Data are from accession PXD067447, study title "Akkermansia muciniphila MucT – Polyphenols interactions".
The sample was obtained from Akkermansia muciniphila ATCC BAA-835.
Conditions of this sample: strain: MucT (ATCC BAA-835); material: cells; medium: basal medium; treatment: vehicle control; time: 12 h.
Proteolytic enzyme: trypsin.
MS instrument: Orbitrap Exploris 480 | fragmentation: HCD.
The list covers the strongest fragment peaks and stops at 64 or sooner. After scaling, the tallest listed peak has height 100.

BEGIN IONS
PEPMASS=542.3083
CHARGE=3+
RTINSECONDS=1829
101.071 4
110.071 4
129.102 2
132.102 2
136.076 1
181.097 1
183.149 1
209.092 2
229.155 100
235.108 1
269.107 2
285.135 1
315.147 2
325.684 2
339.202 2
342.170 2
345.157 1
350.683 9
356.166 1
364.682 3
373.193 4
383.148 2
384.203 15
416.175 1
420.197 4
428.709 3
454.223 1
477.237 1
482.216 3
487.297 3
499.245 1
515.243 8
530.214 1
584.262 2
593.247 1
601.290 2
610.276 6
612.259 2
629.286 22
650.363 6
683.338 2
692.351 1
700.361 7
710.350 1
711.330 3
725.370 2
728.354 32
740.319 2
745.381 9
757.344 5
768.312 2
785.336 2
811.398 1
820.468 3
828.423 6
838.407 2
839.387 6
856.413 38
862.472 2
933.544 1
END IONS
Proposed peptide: DFKTSLLGIYSKPR [good, 90%]
PTMs: none
Elemental formula: C75H121N19O21
Theoretical neutral mass: 1623.8984 Da
Precursor mass error: +2.8 ppm
Matched intensity: 7%
Bonds covered: 5 of 13
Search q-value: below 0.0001
Source protein: beta-galactosidase (Amuc_0824, B2UQC2)
Position in protein: 352-365
Order not fixed by the main ion series: D1-L6, S11-R14
Annotated peaks: 136.076 is Y immonium | 235.108 is a2 | 325.684 is y5^2 | 373.193 is b3-H2O | 487.297 is y4 | 650.363 is y5 | 692.351 is b6 | 820.468 is y7 | 862.472 is b8 | 933.544 is y8
Likely also present: VFHMNVQPL (2+, m/z 542.79): 132.102 is y1 | 229.155 is y2 | 384.203 is b3 | 515.243 is b4 | 629.286 is b5 | 728.354 is b6 | 856.413 is b7